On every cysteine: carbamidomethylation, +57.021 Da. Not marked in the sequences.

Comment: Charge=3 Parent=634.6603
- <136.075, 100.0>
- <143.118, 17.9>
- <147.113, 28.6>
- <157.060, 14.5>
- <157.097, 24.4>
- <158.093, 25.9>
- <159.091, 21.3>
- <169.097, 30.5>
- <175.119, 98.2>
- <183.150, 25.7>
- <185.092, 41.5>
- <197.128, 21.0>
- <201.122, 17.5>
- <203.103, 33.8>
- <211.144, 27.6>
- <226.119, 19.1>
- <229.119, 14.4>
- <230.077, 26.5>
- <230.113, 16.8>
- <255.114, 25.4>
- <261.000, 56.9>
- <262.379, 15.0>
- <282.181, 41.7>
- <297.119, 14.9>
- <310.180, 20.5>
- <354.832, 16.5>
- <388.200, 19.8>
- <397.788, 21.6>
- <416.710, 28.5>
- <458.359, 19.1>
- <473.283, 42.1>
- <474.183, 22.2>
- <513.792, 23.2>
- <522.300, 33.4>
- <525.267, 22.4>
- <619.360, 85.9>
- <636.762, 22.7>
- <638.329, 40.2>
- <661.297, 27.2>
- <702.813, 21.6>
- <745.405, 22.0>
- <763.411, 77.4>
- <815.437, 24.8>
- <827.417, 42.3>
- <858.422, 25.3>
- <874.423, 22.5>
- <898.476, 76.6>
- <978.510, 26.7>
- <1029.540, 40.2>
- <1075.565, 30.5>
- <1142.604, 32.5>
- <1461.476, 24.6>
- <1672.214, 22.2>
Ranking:
#1 KSPLAQDSPSQGSPALYR - 90%
Chemical formula: C82H132N24O28; Theoretical neutral mass: 1900.9643 Da; Precursor error: -2.7 ppm; Share of listed intensity explained: 38%; Bonds covered: 7 of 17; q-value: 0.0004; Source protein: Cell division cycle-associated protein 2 (CDCA2, Q69YH5); Precursor neutral mass: 1900.959 Da
Ions assigned: {"imm. Y": 136.075, "b3++": 157.097, "y1-NH3": 158.093, "y1": 175.119, "int. PLA": 282.181, "y5++": 310.180, "y4": 522.300, "int. PLAQD": 525.267, "y5": 619.360, "y7-H2O": 745.405, "y7": 763.411, "b8": 827.417, "y9": 978.510, "y10": 1075.565}

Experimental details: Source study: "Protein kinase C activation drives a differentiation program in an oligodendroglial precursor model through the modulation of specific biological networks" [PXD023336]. Organism: Homo sapiens. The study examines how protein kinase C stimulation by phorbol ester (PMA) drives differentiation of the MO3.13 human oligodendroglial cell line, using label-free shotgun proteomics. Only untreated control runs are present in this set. Recorded for this sample: strain: MO3.13 oligodendroglial cell line; material: cells; treatment: untreated control; medium: DMEM high glucose with 10% FBS. Proteolysis: trypsin. The spectra come from Q Exactive, and fragmentation was by HCD.